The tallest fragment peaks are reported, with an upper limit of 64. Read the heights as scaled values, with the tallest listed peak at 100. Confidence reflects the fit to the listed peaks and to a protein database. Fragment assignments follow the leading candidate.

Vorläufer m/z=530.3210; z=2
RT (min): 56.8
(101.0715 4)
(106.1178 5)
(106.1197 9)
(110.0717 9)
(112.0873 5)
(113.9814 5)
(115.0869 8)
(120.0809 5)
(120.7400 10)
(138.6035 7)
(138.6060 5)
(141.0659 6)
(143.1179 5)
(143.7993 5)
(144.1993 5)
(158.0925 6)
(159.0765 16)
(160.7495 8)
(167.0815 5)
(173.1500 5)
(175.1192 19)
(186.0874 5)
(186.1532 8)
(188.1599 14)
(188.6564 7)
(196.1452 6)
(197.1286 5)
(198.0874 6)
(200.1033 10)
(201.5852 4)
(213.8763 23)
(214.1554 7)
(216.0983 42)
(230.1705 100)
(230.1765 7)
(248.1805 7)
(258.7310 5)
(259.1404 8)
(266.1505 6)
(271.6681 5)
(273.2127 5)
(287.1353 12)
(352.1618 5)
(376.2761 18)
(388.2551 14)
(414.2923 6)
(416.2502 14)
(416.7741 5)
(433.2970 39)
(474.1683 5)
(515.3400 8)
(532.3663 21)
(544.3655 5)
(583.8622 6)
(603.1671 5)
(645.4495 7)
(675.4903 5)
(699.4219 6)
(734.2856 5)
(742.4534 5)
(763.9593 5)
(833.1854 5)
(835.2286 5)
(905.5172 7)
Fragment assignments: 376.28 = y1; 433.30 = y2; 532.37 = y3; 645.45 = y4; 159.08 = b2; 216.10 = b3; 287.14 = b4; 515.34 = y3-NH3; 141.07 = b2-H2O; 198.09 = b3-H2O; 259.14 = a4; 186.09 = int. GGA; 101.07 = imm Q; 230.17 = intact tag
Best match: TGGAQLVGK(tmt) [0.99]
Modified residues: a TMT 6/10/11-plex tag on K9; Elemental formula: C43[13C]4H83N12[15N]O14; Theoretical neutral mass: 1058.6287 Da; Precursor error: -1.2 ppm; Explained intensity: 46%; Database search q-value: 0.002; Precursor neutral mass: 1058.627 Da

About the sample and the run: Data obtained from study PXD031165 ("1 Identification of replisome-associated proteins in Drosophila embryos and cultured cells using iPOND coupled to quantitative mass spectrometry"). The sample was prepared from Drosophila melanogaster. The sample: material: whole embryos; time: 3-5 h after egg laying (post-MZT); extract: iPOND streptavidin pull-down of EdU-labelled nascent chromatin; multiplexed conditions: EdU pulse and thymidine chase replicates. The digesting enzyme was trypsin. Ion dissociation was performed by HCD.